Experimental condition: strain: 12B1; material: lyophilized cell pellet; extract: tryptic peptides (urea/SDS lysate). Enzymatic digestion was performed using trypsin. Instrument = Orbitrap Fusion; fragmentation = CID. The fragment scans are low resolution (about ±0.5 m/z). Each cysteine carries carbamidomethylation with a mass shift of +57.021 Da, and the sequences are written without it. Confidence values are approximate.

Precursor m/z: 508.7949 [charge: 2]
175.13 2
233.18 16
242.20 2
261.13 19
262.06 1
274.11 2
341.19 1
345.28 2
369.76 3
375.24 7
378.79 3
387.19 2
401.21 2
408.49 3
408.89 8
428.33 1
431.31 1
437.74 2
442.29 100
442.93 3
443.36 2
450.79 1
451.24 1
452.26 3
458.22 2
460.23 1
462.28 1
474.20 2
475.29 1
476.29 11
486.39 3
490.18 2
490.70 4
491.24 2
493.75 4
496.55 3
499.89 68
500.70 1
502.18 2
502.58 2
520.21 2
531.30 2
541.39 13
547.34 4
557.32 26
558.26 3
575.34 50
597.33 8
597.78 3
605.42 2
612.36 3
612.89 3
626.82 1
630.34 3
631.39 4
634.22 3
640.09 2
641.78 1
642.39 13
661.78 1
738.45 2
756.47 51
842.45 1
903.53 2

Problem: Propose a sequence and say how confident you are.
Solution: IFNTVPAVR (high, 99%)

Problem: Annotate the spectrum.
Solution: 175.13 = y1; 233.18 = a2; 261.13 = b2; 375.24 = b3; 378.79 = y7^2; 442.29 = y4; 452.26 = y8^2; 476.29 = b4; 499.89 = p-18^2; 541.39 = y5; 547.34 = a5; 557.32 = b5-18; 575.34 = b5; 642.39 = y6; 756.47 = y7; 903.53 = y8

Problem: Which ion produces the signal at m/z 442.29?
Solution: That's y4 at m/z 442.29, in other words the last 4 residues (PAVR), charge 1+.

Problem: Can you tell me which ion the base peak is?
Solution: The ion y4 accounts for m/z 442.29: the last 4 residues (PAVR), charge 1+.

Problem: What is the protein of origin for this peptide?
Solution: Sugar phosphate transporter domain-containing protein (AB1Y20_012577, A0AB34II93), residues 282 to 290.

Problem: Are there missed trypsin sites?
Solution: Missed cleavages: none.